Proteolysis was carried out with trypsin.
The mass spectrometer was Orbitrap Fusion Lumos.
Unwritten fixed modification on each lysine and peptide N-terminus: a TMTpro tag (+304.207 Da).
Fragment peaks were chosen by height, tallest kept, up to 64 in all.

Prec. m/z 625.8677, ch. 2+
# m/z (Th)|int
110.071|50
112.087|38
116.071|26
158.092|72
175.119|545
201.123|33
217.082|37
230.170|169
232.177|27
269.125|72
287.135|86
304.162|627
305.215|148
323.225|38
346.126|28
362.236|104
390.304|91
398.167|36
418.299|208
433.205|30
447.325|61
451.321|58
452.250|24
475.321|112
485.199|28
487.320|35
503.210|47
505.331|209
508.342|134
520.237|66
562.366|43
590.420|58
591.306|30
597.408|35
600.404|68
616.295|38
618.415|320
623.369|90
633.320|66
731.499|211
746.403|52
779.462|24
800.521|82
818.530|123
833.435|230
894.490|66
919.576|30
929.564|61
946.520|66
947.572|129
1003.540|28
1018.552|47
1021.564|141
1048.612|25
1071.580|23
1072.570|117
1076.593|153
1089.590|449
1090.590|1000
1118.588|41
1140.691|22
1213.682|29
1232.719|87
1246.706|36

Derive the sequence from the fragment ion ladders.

In neutral form, the 2+ precursor at m/z 625.8677 has a mass of 1249.721 Da.

In the y series, reading runs from the C-terminus and begins at water plus a proton (19.018):
y1 175.119: +156.101 = R
y2 304.162: +129.043 = E
y3 433.205: +129.043 = E
y4 520.237: +87.032 = S
y5 633.320: +113.083 = L/I
y6 746.403: +113.083 = L/I
y7 833.435: +87.032 = S
Intact peptide (MH+) less the final y ion: 417.29 = L/I with the terminal +304.21

b series (read from the N-terminus; start 1.007, a proton):
b1 418.299: +417.292 = L/I with the terminal +304.21
b2 505.331: +87.032 = S
b3 618.415: +113.084 = L/I
b4 731.499: +113.084 = L/I
b5 818.530: +87.031 = S
b6 947.572: +129.042 = E
Between the last b ion and the whole peptide (MH+ - H2O): 285.15 = a gap that may be E + R, or V + W (this step gives no order)

The peptide that matches is LSILSEER, with a calculated mass of 1249.720 Da. The mass differences alone cannot distinguish L from I.

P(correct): 0.99
Fragment ions: {"304.162": "y2", "175.119": "y1", "618.415": "b3", "833.435": "y7", "731.499": "b4", "505.331": "b2", "418.299": "b1", "305.215": "cleaved tag", "947.572": "b6", "818.530": "b5", "390.304": "a1", "287.135": "y2-NH3", "800.521": "b5-H2O", "158.092": "y1-NH3", "600.404": "b3-H2O", "633.320": "y5", "520.237": "y4", "929.564": "b6-H2O", "590.420": "a3", "746.403": "y6", "503.210": "y4-NH3", "112.087": "Imm-R-NH3", "616.295": "y5-NH3", "217.082": "internal SE", "487.320": "b2-H2O", "201.123": "internal SI", "433.205": "y3", "919.576": "a6", "346.126": "internal SEE"}